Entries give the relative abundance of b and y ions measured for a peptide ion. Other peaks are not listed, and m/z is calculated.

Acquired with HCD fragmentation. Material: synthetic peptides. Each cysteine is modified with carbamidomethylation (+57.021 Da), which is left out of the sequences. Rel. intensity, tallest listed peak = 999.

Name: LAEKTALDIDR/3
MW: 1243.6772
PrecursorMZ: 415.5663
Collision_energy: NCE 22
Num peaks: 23
175.119 46 y1
185.128 183 b2
202.119 17 y3++
259.632 23 y4++
290.146 92 y2
307.679 19 b6++
314.171 5 b3
316.174 34 y5++
364.221 29 b7++
403.230 152 y3
421.735 40 b8++
466.264 128 y8++
518.257 361 y4
530.785 480 y9++
543.314 7 b5
566.304 999 y10++
614.351 117 b6
631.341 85 y5
702.378 67 y6
727.435 26 b7
803.426 155 y7
842.462 41 b8
931.521 7 y8

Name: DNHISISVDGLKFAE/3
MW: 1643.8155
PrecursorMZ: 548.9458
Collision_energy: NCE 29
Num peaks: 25
148.060 538 y1
219.098 80 y2
304.176 27 y5++
366.166 62 y3
367.136 253 b3
384.188 161 b7++
390.200 22 y7++
433.722 24 b8++
439.735 32 y8++
480.220 347 b4
491.235 27 b9++
494.261 339 y4
567.252 321 b5
607.345 122 y5
664.366 555 y6
680.336 169 b6
713.870 115 b13++
767.368 562 b7
779.393 999 y7
866.437 28 b8
878.462 127 y8
965.494 70 y9
981.464 28 b9
1038.485 61 b10
1151.569 58 b11

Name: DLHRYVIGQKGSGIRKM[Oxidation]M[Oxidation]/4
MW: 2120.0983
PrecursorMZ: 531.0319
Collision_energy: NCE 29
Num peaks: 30
166.053 249 y1
229.118 128 b2
229.119 128 b5+++
261.643 62 b4++
343.174 303 b5++
366.177 100 b3
384.199 110 y6++
392.709 922 b6++
408.878 203 y11+++
446.572 251 y12+++
449.251 446 b7++
456.225 250 y8++
477.761 120 b8++
520.273 351 y9++
522.278 263 b4
541.791 129 b9++
584.302 78 y10++
585.983 216 y15+++
603.680 110 b16+++
605.838 106 b10++
612.813 999 y11++
631.670 852 y16+++
634.349 50 b11++
652.691 127 b17+++
669.355 609 y12++
669.364 609 y17+++
685.342 60 b5
784.410 269 b6
897.494 65 b7
1082.574 45 b9

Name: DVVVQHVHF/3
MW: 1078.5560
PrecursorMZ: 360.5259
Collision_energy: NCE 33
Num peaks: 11
166.086 699 y1
215.103 195 b2
270.140 65 y4++
303.145 999 y2
334.169 49 y5++
383.703 313 y6++
402.214 237 y3
433.238 104 y7++
539.273 304 y4
667.331 190 y5
766.399 152 y6